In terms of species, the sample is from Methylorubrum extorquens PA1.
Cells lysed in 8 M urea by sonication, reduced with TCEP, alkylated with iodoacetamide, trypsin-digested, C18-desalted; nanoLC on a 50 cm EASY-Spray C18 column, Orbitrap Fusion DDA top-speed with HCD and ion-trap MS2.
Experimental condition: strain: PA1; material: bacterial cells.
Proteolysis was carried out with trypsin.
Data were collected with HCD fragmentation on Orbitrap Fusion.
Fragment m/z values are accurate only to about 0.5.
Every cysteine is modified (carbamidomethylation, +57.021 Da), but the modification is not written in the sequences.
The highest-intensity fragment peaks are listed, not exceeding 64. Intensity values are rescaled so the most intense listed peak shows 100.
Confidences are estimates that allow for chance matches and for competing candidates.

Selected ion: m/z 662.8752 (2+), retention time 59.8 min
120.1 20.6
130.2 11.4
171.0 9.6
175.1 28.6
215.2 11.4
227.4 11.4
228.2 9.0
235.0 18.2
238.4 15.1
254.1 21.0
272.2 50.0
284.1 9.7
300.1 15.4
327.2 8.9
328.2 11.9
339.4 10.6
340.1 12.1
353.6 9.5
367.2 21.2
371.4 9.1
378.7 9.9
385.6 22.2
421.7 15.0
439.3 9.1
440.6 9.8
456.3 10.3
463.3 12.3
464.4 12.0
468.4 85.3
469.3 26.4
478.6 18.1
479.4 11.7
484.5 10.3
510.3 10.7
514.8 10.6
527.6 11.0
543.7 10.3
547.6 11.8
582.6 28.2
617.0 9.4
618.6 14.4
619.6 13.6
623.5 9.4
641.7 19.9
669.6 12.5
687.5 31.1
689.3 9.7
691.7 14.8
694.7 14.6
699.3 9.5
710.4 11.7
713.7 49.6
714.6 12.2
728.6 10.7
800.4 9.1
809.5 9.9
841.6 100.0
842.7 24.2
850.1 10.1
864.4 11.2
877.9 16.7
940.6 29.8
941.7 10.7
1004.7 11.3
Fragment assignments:
y1	175.1
y3	371.4
y4	468.4
y5	582.6
y6	713.7
y7	841.6
y8	940.6
y9²⁺	527.6
b3	272.2
b4	385.6
b5	484.5
b4-H2O	367.2
y4 M+1	469.3
y6 M+1	714.6
y7 M+1	842.7
y8 M+1	941.7
Hits:
1. LGTLVQMNPPVR, 99%
Precursor error: +1.9 ppm
Explained intensity: 46%
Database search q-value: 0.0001
Observed mass: 1323.736 Da
Order taken from the database: L1-T3, P10-V11